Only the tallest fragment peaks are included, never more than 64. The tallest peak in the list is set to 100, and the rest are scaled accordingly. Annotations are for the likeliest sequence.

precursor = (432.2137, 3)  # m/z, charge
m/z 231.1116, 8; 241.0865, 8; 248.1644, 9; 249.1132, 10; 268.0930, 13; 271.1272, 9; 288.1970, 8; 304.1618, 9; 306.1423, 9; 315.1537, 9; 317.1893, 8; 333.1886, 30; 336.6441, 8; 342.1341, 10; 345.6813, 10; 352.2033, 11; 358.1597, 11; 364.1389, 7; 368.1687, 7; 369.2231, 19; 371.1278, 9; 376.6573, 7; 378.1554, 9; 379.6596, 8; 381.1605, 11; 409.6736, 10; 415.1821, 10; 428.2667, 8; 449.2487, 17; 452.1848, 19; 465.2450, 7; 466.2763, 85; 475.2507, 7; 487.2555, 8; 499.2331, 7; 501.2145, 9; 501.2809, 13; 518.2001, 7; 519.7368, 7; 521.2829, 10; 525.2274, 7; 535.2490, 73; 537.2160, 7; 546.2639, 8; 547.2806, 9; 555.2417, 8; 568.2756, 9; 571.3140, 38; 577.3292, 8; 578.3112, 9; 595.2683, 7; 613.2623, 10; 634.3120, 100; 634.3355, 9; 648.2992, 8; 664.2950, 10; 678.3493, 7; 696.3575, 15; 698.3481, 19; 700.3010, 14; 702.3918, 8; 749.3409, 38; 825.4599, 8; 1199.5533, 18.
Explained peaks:
y3-NH3: 352.2033
y3: 369.2231
b7++: 415.1821
y4-NH3: 449.2487
b4: 452.1848
y4: 466.2763
y9-NH3++: 546.2639
y6-H2O: 678.3493
y6: 696.3575
b6: 700.3010
Peptide call: ADQHFTEPPPR
Confidence: 90%
Molecular formula: C57H83N17O18
Error: +7.0 ppm
Share of listed intensity explained: 22%
Bonds covered: 5 of 10
Protein: DNA topoisomerase 1 (topA, A0A0H3CA12)
Location: 454-464
Precursor neutral mass: 1293.619 Da
Order taken from the database: A1-H4, P9-R11

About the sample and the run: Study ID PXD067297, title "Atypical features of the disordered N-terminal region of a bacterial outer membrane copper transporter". The biological source of the sample is Caulobacter vibrioides NA1000. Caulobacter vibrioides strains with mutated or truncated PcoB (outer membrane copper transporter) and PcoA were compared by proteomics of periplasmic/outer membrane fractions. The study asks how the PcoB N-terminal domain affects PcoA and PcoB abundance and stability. The sample: strain: NA1000; medium: PYE. For digestion, trypsin was used. The mass spectrometer used for acquisition was timsTOF Pro.